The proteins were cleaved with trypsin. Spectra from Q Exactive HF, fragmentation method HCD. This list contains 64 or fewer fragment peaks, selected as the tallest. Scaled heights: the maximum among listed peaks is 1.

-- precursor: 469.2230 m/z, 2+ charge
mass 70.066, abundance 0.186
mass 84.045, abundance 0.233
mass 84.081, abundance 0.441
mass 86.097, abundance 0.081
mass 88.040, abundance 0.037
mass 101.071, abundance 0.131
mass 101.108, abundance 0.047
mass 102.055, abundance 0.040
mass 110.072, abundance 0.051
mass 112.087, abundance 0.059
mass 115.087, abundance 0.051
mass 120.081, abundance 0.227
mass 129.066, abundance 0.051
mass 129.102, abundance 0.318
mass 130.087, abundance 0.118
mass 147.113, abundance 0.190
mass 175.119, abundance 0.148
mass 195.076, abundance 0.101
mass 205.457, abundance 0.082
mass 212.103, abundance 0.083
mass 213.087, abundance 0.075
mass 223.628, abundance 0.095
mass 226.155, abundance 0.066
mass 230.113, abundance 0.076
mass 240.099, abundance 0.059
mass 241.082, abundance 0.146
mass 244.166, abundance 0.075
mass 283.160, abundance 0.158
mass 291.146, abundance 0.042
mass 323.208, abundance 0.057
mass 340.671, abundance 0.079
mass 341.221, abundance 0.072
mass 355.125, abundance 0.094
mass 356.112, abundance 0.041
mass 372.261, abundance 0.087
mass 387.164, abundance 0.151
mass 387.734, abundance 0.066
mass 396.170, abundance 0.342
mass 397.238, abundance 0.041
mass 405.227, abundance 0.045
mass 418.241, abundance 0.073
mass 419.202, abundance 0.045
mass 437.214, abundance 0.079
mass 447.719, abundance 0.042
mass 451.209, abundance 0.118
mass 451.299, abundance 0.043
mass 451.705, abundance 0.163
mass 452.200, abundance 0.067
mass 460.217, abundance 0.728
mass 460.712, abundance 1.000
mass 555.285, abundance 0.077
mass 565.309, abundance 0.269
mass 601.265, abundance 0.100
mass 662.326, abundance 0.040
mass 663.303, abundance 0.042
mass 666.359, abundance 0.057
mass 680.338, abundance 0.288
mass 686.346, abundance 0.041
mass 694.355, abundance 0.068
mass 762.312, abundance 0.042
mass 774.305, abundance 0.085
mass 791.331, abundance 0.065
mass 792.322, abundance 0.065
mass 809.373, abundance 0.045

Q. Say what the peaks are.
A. 84.05 -> immonium E-H2O; 84.08 -> immonium K-NH3; 88.04 -> immonium D; 101.07 -> a1; 101.11 -> immonium K; 102.06 -> immonium E; 112.09 -> immonium R-NH3; 120.08 -> immonium F; 129.10 -> y1-H2O; 130.09 -> y1-NH3; 147.11 -> y1; 230.11 -> a2; 240.10 -> b2-H2O; 241.08 -> b2-NH3; 283.16 -> y4++; 340.67 -> y5++; 355.13 -> b3-H2O; 356.11 -> b3-NH3; 387.16 -> b6-H2O++; 396.17 -> b6++; 418.24 -> y3; 419.20 -> int. DFR; 460.22 -> precursor-H2O++; 460.71 -> precursor-NH3++; 565.31 -> y4; 662.33 -> y5-H2O; 663.30 -> y5-NH3; 680.34 -> y5; 774.31 -> b6-NH3; 791.33 -> b6; 809.37 -> y6

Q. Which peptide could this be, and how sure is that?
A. {"QEDFRDK": "very strong"}

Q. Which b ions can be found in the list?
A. b6.

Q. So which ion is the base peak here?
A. The ion observed at m/z 460.712 is precursor-NH3++. It represents the whole peptide after loss of ammonia.